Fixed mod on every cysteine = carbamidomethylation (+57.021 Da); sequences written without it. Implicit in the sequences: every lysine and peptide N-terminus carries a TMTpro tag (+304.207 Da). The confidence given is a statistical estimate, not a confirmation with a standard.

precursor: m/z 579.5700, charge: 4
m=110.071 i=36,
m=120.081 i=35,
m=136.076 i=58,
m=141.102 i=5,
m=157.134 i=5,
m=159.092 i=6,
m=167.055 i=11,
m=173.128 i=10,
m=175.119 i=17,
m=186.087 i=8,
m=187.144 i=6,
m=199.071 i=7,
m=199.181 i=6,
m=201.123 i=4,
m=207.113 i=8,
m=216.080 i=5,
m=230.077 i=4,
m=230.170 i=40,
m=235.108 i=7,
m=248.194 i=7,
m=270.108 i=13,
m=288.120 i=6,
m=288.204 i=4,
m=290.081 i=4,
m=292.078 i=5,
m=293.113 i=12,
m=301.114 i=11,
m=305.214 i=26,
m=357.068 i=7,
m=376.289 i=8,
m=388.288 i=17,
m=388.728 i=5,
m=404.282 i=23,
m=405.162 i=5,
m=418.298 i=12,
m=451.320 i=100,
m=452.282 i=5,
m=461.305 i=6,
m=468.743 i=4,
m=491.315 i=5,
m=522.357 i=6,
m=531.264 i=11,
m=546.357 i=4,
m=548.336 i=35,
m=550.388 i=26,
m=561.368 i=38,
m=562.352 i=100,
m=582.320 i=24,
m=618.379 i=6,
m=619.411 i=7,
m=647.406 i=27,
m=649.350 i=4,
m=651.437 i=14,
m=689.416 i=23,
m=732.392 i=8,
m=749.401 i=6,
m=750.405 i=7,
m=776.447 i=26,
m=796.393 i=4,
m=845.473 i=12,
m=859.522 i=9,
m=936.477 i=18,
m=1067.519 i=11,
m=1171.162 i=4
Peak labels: 451.32 is y1, 550.39 is y2, 651.44 is y3, 404.28 is b1, 491.32 is b2, 548.34 is b3, 647.41 is b4, 776.45 is b5, 936.48 is b6, 1067.52 is b7, 376.29 is a1, 619.41 is a4, 270.11 is internal DAT-H2O, 288.12 is internal DAT, 301.11 is internal AND, 405.16 is internal CMI, 305.21 is tag ion
Candidate peptides:
- VSGVECMIIANDATVK: almost certain, 99%
Mods: only the fixed ones
Molecular formula: C87[13C]14H173N21[15N]4O31S2
Calculated monoisotopic mass: 2314.2522 Da
Share of listed intensity explained: 36%
Bond coverage: 10 of 15
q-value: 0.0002
Organism: Homo sapiens
Precursor neutral mass: 2314.251 Da

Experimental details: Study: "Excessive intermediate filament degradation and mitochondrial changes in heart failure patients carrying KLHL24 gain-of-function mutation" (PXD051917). The sample is from Homo sapiens. Digestion protease: trypsin. Recorded with HCD fragmentation (instrument: Orbitrap Exploris 480).